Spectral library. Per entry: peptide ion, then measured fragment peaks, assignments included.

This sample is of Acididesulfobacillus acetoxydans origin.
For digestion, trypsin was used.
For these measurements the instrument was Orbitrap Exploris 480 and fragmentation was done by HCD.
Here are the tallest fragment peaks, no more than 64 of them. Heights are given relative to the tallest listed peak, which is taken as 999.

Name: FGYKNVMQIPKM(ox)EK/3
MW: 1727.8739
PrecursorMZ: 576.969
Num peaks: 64
101.072 108 immonium Q
104.053 127 immonium M
120.081 881 immonium F
129.103 385 y1-H2O+
136.076 108 immonium Y
175.120 128
187.109 106
205.097 49 b2+
215.104 262
233.166 112
242.187 58
263.105 57
324.675 157 y5++
339.686 120
341.190 61
362.173 600
376.189 45
387.201 72
396.228 160
406.711 57
423.190 67 y3+
437.762 183
447.262 83
451.199 176
469.762 824
475.257 87
484.738 106 b8++
486.270 227
495.275 158
518.769 61
527.276 614
527.933 66
535.806 57
544.811 999
550.268 624
555.633 84 prec-CH4SO+++
555.969 109 prec-CH4SO+++ M+1
567.808 112
568.304 113
571.299 60
584.343 273 y5-CH4SO+
610.303 58 b5+
614.365 369
617.325 58 y10++
630.336 52 y5-H2O+
648.341 604 y5+
674.426 64
678.363 860
681.372 88 y11++
702.429 65
709.370 218 b6+
727.452 195
761.426 80 y6+
791.446 393
791.901 54 b13++
826.416 54
827.429 53
840.412 178 b7+
872.461 47 y7-NH3+
874.519 110
889.489 50 y7+
938.519 192
968.469 179 b8+
1053.549 101
Confidence: near certain

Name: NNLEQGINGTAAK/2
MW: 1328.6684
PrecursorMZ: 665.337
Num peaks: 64
110.072 281
120.082 132
129.103 353 y1-H2O+
130.087 176 y1-NH3+
147.093 746
147.114 286 y1+
175.121 89
184.073 181
195.041 74
200.139 75 y2-H2O+
201.101 104 a2+
212.068 181 b2-NH3+
218.152 155 y2+
229.094 763 b2+
249.574 65
275.127 67
275.243 65
288.208 72
294.183 201
325.152 168 b3-NH3+
342.178 391 b3+
354.144 207
359.102 535
425.181 166
447.257 158 y5+
454.194 96 b4-NH3+
456.726 171
471.223 77 b4+
475.476 64
524.249 153
558.299 401
561.304 317 y6+
586.320 91
586.820 146
589.004 164
593.348 106
615.342 317
615.832 251
624.793 343
625.312 999
635.775 133
655.863 95
657.328 120
676.331 124
677.350 95
731.403 457 y8+
762.326 85
789.435 71
790.421 111
791.413 116
808.421 104
842.444 335 y9-NH3+
859.467 416 y9+
907.492 338
912.449 751
939.428 184
953.454 108
970.497 130 y10-H2O+
978.535 285
988.512 547 y10+
1017.485 106
1044.537 91
1101.596 214 y11+
1124.449 285
Confidence: very likely

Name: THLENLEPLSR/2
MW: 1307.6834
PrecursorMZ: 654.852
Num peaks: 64
104.053 227
117.066 158
129.103 337
143.119 226
145.061 190
169.134 441
175.120 204 y1+
195.089 203
199.181 200
213.088 202
217.138 626
222.088 148
239.115 997 b2+
245.133 114
258.146 472
314.137 137
352.200 330 b3+
472.290 359 y4+
489.283 162
516.272 455
544.783 850
594.316 263
601.335 150 y5+
604.327 298 y10++
618.322 175
629.838 235
630.337 238
642.317 126
679.373 167
679.863 167
688.112 182
688.354 184
691.356 112
692.365 660
692.612 999
692.860 772
705.350 280
721.361 129
725.131 114
725.375 293
725.620 309
749.363 346
754.891 163
755.389 189
771.377 118
790.407 243
795.100 112
821.928 126
822.442 118
828.459 333 y7+
852.453 214
852.784 147
890.795 189
922.811 312
923.146 509
923.479 421
934.486 166
957.505 701 y8+
999.014 261
1031.536 357
1070.588 995 y9+
1088.555 619
1187.634 194
1258.663 186
Confidence: near certain